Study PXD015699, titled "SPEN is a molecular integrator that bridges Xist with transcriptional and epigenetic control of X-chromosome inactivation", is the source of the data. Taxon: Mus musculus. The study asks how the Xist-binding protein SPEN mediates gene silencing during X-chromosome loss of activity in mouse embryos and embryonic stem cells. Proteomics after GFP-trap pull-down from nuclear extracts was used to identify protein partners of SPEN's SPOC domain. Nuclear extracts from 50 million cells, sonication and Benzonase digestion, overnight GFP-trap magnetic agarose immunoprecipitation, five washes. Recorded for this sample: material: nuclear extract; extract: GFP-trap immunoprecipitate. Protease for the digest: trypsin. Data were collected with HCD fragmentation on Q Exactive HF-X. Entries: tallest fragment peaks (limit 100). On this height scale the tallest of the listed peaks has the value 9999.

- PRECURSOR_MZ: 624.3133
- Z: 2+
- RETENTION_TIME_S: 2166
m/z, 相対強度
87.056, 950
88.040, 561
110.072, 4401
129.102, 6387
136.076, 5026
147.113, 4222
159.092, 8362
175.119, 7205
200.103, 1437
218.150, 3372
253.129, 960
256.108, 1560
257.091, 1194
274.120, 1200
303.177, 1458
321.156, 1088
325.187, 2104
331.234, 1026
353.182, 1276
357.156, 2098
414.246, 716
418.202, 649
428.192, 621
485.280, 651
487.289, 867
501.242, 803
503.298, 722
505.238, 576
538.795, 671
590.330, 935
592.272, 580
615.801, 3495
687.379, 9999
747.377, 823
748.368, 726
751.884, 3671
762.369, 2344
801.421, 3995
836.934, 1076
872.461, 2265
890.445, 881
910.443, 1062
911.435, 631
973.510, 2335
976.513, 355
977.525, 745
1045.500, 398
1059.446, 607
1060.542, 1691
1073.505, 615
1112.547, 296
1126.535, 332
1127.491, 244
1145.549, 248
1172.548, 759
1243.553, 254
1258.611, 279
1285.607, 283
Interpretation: WSTANPSTVAGR isolated at M+1 (prob. 90%)
Modified residues: none | Formula: C53H83N17O18 | Theoretical neutral mass: 1245.6102 Da | Backbone bonds with an ion: 9 of 11 | Measured neutral mass: 1246.612 Da (M+1 peak)
Fragment matches: {"immonium N": 87.056, "immonium W": 159.092, "y1": 175.119, "b2-H2O": 256.108, "b2": 274.120, "y3": 303.177, "b3-H2O": 357.156, "b4-H2O": 428.192, "y5-H2O": 485.280, "y5": 503.298, "y6": 590.330, "y7": 687.379, "y8": 801.421, "y9": 872.461, "y10": 973.510, "y11": 1060.542}
Further peaks fit a co-eluting peptide: NSREFLYYR (2+), giving b6 747.377, y6 890.445, b7 910.443, b8 1073.505